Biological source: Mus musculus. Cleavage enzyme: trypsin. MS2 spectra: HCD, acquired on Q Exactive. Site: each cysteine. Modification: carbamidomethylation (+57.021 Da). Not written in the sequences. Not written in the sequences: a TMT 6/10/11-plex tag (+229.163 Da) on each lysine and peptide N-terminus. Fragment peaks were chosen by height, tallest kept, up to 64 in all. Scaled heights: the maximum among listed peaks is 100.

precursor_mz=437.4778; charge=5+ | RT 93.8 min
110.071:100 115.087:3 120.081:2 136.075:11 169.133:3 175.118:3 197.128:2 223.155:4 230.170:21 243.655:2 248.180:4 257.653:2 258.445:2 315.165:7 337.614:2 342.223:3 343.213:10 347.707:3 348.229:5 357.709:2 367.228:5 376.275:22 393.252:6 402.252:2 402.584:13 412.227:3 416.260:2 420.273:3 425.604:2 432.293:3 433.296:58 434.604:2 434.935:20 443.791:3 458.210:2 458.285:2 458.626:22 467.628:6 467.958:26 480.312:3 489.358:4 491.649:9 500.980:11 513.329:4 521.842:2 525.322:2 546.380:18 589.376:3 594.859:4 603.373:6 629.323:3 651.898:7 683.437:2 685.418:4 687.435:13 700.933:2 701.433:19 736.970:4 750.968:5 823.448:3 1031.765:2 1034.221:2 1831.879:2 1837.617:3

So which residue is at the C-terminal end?
K = lysine.

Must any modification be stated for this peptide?
The answer is no.

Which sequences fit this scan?
RLADKYPVVHIGK
Estimated confidence: 99%

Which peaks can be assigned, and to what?
110.071 = imm H | 136.075 = imm Y | 169.133 = int. PV-CO | 197.128 = int. PV | 230.170 = tag ion | 342.223 = y4++ | 343.213 = b4++ | 348.229 = b5+++ | 376.275 = y1 | 402.584 = b6+++ | 433.296 = y2 | 434.935 = b7+++ | 467.958 = b8+++ | 500.980 = b9+++ | 513.329 = b5-NH3++ | 521.842 = b5++ | 546.380 = y3 | 594.859 = b6-NH3++ | 603.373 = b6++ | 651.898 = b7++ | 683.437 = y4 | 685.418 = b4 | 701.433 = b8++ | 750.968 = b9++

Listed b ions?
b4, b5, b6, b7, b8 and b9.

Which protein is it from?
Procollagen-lysine,2-oxoglutarate 5-dioxygenase 2 (Plod2, Q9R0B9), residues 149 to 161.

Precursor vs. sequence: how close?
The mass error is -1.5 ppm, as the calculated m/z is 437.4785.

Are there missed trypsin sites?
Cleavage did not occur after R1 and K5; the total is 2.